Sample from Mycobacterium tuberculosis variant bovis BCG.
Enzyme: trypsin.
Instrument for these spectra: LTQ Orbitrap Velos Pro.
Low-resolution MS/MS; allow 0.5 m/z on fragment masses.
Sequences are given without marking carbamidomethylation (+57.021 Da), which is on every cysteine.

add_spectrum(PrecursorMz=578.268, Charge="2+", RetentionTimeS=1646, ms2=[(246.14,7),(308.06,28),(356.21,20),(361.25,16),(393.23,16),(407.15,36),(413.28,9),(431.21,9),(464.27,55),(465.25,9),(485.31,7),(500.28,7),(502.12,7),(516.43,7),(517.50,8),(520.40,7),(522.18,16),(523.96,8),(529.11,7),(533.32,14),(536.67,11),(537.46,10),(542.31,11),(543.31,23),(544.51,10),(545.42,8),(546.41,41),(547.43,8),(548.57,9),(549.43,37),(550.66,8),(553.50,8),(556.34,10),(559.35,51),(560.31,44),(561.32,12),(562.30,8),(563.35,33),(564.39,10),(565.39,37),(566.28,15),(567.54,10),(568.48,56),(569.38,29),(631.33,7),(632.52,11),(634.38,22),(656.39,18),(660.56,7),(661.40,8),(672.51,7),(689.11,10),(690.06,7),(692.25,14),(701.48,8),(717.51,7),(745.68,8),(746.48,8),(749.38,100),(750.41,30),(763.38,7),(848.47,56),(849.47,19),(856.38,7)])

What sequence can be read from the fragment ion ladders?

Neutral mass 1154.521 Da (precursor m/z 578.268, 2+).

y ions, from the C-terminus, starting at water plus a proton (19.018):
y2 246.14: +227.12 = a gap consistent with A + R, or K/Q + V, or L/I + N
y3 393.23: +147.09 = F
y4 464.27: +71.04 = A
y5 563.35: +99.08 = V
y6 634.38: +71.03 = A
y7 749.38: +115.00 = D
y8 848.47: +99.09 = V
From the last y ion to the intact peptide (MH+): 307.06 = a gap consistent with C(+57.02) + F, or C(+57.02) + M(+15.99)

The b series goes from the N-terminus, and its starting value is a proton (1.007):
b2 308.06: +307.05 = a gap consistent with C(+57.02) + F, or C(+57.02) + M(+15.99)
b3 407.15: +99.09 = V
b4 522.18: +115.03 = D
b6 692.25: +170.07 = a gap consistent with A + V, or G + L/I
b7 763.38: +71.13 = A
End of the b ladder to MH+ - H2O: 374.14 = a stretch that the mass alone does not identify

That gives <gap 307.05>VDAVAF<gap 227.12>; these steps do not settle the rest.

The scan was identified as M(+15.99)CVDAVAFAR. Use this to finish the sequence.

M(+15.99)C(+57.02) weighs 307.066, for the gap of 307.05.
AR weighs 227.138, for the gap of 227.12.
Total: 1154.521 Da calculated, 1154.521 Da from the precursor.

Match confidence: 99%
Peak labels: 246.14 y2, 308.06 b2, 393.23 y3, 407.15 b3, 464.27 y4, 465.25 y4 iso1, 522.18 b4, 563.35 y5, 564.39 y5 iso1, 634.38 y6, 692.25 b6, 749.38 y7, 750.41 y7 iso1, 763.38 b7, 848.47 y8, 849.47 y8 iso1